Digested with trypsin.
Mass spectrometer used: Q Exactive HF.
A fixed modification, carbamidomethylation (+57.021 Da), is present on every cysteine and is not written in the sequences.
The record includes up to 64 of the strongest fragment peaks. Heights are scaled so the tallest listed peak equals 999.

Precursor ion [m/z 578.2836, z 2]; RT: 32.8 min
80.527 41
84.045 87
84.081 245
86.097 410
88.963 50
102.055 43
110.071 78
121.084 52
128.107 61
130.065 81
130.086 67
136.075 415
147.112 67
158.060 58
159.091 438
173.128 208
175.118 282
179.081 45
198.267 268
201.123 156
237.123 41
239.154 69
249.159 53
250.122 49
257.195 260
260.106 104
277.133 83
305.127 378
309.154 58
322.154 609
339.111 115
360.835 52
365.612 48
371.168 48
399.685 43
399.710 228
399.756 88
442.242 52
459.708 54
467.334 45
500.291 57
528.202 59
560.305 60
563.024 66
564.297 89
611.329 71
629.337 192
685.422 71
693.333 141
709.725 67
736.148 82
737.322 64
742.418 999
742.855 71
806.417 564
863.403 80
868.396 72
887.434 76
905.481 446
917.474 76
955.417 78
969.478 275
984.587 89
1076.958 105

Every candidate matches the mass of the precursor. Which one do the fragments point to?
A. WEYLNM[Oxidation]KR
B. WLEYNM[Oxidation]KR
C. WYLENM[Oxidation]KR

The answer is C.

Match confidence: confident, 99%
Fragment ions:
imm(E-H2O) 84.045
imm(K-NH3) 84.081
imm(L/I) 86.097
imm(E) 102.055
imm(Y) 136.075
imm(W) 159.091
y1 175.118
a2 322.154
y4-CH4SO 500.291
y4 564.297
y5-CH4SO 629.337
y5 693.333
y6-CH4SO 742.418
y6 806.417
y7-CH4SO 905.481
y7 969.478